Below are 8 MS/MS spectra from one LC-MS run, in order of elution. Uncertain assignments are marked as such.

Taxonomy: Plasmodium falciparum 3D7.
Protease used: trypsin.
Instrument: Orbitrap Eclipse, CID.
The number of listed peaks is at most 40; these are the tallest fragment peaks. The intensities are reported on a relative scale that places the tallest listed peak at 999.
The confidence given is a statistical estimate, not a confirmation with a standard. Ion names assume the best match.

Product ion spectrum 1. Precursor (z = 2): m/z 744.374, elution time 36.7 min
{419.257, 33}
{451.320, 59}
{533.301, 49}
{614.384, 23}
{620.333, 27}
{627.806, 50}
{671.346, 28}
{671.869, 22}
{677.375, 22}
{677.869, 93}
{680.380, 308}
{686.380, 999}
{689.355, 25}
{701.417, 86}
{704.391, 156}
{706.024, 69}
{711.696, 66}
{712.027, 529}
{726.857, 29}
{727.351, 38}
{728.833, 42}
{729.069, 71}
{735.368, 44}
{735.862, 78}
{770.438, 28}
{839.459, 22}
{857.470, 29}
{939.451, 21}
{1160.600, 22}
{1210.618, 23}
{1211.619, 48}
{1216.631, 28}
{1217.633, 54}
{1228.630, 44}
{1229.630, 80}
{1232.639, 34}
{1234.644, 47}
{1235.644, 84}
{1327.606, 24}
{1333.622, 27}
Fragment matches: 419.257 = b1, 451.320 = y1, 533.301 = b2, 614.384 = y2, 620.333 = b3, 689.355 = b4-H3PO4, 701.417 = y3, 735.368 = prec-H2O++, 735.862 = prec-NH3++, 770.438 = y4-H3PO4, 857.470 = y5-H3PO4, 939.451 = b6-H3PO4
Suggested sequence: [TMTpro]-NNSS[Phospho]SYK[TMTpro] - 85%; else something else - 15%
Formula: C48[13C]14H101N12[15N]4O23P

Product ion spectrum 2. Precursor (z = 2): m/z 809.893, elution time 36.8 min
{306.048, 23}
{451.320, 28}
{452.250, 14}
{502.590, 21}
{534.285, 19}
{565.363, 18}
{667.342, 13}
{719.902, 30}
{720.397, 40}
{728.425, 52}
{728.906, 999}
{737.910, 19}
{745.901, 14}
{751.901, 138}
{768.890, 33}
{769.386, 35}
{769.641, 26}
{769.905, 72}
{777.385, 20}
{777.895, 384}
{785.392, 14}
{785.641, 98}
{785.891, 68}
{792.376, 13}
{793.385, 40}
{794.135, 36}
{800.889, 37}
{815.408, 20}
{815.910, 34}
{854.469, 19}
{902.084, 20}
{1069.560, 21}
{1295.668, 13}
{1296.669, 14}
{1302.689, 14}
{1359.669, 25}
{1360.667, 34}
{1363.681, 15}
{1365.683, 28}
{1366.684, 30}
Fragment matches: 451.320 = y1, 452.250 = b1, 565.363 = y2, 667.342 = b3, 728.425 = y3, 777.895 = prec-CH4SO++, 793.385 = b5-H3PO4, 800.889 = prec-H2O++, 854.469 = y5-H3PO4, 1069.560 = y7-H3PO4
Suggested sequence: [TMTpro]-M[Oxidation]NTGS[Phospho]YNK[TMTpro] - 90%
Formula: C53[13C]14H110N13[15N]4O24PS

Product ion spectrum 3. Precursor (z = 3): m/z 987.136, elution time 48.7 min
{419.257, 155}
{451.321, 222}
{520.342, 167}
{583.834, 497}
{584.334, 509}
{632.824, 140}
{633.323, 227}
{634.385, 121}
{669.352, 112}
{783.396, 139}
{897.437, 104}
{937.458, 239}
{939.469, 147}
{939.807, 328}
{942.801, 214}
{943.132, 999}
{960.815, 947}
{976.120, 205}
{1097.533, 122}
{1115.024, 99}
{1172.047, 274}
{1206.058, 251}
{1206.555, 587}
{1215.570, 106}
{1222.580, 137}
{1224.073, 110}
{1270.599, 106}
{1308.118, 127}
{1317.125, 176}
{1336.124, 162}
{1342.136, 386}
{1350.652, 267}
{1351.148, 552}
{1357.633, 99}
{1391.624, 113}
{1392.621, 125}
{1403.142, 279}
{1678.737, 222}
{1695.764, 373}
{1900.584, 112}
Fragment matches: 419.257 = b1, 451.321 = y1, 520.342 = y2-H3PO4, 583.834 = y7-H3PO4++, 584.334 = y7-H3PO4++ isotope, 632.824 = y7++, 634.385 = y3-H3PO4, 669.352 = b3, 783.396 = b4, 897.437 = b5, 1206.058 = b18-H3PO4++, 1206.555 = b18-H3PO4++ isotope, 1678.737 = b12-NH3, 1695.764 = b12
Suggested sequence: [TMTpro]-NSYNNNNNNNIDVNRYNS[Phospho]K[TMTpro] - 90%
Formula: C107[13C]14H190N35[15N]4O45P

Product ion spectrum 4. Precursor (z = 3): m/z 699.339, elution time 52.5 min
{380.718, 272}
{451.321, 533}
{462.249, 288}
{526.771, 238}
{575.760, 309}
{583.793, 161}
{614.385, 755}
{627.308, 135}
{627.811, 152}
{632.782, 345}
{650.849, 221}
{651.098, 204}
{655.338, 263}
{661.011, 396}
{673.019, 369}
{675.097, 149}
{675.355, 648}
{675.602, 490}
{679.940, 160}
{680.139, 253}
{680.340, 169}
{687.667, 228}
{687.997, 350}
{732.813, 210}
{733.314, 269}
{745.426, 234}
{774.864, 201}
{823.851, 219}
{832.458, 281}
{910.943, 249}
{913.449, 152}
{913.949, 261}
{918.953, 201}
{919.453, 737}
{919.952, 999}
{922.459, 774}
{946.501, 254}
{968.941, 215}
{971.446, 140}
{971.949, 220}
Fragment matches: 380.718 = b4-H3PO4++, 451.321 = y1, 462.249 = b5-H3PO4++, 526.771 = b6-H3PO4++, 575.760 = b6++, 583.793 = b7-H3PO4++, 614.385 = y2, 627.308 = b8-H3PO4++, 627.811 = b8-H3PO4++ isotope, 632.782 = b7++, 732.813 = b9-H2O++, 733.314 = b9-H2O++ isotope, 745.426 = y3, 832.458 = y4, 946.501 = y5
Suggested sequence: [TMTpro]-TRES[Phospho]YENSMYK[TMTpro] - 80%; else [TMTpro]-T[Phospho]RESYENSMYK[TMTpro] - 20%
Positional isomers that this scan does not fully resolve.

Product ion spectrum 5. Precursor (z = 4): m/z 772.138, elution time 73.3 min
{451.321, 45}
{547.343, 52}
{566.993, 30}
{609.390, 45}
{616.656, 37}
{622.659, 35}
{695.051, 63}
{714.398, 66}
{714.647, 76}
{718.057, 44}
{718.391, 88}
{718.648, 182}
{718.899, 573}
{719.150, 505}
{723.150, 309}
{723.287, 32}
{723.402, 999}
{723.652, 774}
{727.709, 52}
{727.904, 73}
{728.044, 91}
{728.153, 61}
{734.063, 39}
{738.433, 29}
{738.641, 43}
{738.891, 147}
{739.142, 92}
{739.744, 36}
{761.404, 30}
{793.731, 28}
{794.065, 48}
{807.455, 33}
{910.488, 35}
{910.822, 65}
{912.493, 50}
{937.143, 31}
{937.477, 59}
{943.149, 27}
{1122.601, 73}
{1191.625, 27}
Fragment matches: 451.321 = y1, 547.343 = b2, 609.390 = y3, 727.709 = b13+++, 728.044 = b13+++ isotope, 738.433 = y4, 807.455 = y5-H3PO4, 1122.601 = b7, 1191.625 = b8-H3PO4
Suggested sequence: [TMTpro]-IEPSYIDS[Phospho]TSK[TMTpro]RDS[Phospho]EGTK[TMTpro] - 25%; else [TMTpro]-IEPSYIDSTS[Phospho]K[TMTpro]RDS[Phospho]EGTK[TMTpro] - 20%; else [TMTpro]-IEPSYIDS[Phospho]TS[Phospho]K[TMTpro]RDSEGTK[TMTpro] - 15%; else [TMTpro]-IEPSYIDS[Phospho]T[Phospho]SK[TMTpro]RDSEGTK[TMTpro] - 5%; else something else - 35%
Positional isomers that this scan does not fully resolve.

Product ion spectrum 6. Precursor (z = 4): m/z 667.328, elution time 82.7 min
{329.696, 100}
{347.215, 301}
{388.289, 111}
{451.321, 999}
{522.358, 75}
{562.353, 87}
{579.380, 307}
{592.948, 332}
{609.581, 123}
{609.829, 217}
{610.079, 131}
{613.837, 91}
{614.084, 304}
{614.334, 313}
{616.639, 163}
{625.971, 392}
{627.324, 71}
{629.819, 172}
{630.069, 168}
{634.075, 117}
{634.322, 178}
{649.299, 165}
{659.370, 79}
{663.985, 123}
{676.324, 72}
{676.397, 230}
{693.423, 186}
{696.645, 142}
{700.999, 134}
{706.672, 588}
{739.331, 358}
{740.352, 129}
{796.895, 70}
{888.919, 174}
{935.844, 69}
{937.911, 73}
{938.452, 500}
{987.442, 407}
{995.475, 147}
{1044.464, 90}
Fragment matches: 347.215 = y3++, 451.321 = y1, 562.353 = y2-NH3, 579.380 = y2, 676.324 = b8++, 676.397 = y3-NH3, 693.423 = y3, 696.645 = b14+++, 739.331 = b15+++, 740.352 = b9++, 796.895 = b10++, 888.919 = b12-H3PO4++, 937.911 = b12++, 938.452 = b13-H3PO4++, 987.442 = b13++, 995.475 = b14-H3PO4++, 1044.464 = b14++
Suggested sequence: [TMTpro]-EHS[Phospho]SIHLYQLS[Phospho]DVNQK[TMTpro] - 45%; else [TMTpro]-EHSS[Phospho]IHLYQLS[Phospho]DVNQK[TMTpro] - 40%; else [TMTpro]-EHSSIHLY[Phospho]QLS[Phospho]DVNQK[TMTpro] - 5%
Positional isomers that this scan does not fully resolve.

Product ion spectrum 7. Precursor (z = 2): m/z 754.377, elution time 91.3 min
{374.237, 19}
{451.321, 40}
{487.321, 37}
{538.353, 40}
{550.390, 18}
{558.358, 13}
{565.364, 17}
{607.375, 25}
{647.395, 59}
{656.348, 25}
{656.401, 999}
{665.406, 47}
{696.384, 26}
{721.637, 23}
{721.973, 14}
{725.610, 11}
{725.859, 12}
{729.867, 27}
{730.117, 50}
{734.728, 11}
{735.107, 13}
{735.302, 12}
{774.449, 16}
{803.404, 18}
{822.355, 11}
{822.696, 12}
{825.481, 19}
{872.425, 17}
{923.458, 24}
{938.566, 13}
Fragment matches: 451.321 = y1, 487.321 = b2-H3PO4, 538.353 = y2, 558.358 = b3-H3PO4, 607.375 = y3-H3PO4, 803.404 = b4, 825.481 = y5-H3PO4, 872.425 = b5-H3PO4, 923.458 = y5, 938.566 = y6-H3PO4
Suggested sequence: [TMTpro]-S[Phospho]IAFS[Phospho]SK[TMTpro] - 90%
Formula: C49[13C]14H106N10[15N]4O23P2

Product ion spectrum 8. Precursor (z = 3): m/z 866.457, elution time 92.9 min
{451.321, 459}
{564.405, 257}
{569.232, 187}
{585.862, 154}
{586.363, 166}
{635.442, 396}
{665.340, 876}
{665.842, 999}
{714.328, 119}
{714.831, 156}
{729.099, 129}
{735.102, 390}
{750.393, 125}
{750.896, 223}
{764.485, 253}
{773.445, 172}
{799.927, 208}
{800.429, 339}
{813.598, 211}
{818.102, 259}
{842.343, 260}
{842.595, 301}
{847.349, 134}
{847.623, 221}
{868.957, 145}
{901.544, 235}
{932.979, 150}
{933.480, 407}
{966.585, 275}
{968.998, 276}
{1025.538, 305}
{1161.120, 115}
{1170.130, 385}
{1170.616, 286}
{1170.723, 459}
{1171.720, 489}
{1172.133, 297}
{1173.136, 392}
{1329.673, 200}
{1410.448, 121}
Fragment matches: 451.321 = y1, 564.405 = y2, 569.232 = b5-H3PO4, 585.862 = y8++, 586.363 = y8++ isotope, 635.442 = y3, 665.340 = b9-H3PO4++, 665.842 = b9-H3PO4++ isotope, 714.328 = b9++, 714.831 = b9++ isotope, 750.393 = b11-H3PO4++, 750.896 = b11-H3PO4++ isotope, 764.485 = y4, 799.927 = b12-H3PO4++, 800.429 = b12-H3PO4++ isotope, 901.544 = y5, 932.979 = b14-H3PO4++, 1170.723 = y8, 1171.720 = y8 isotope, 1329.673 = b9-H3PO4
Suggested sequence: [Acetyl]-AS[Phospho]DRDNK[TMTpro]VDGIVHEALK[TMTpro] - 99%
Formula: C96[13C]14H184N27[15N]4O38P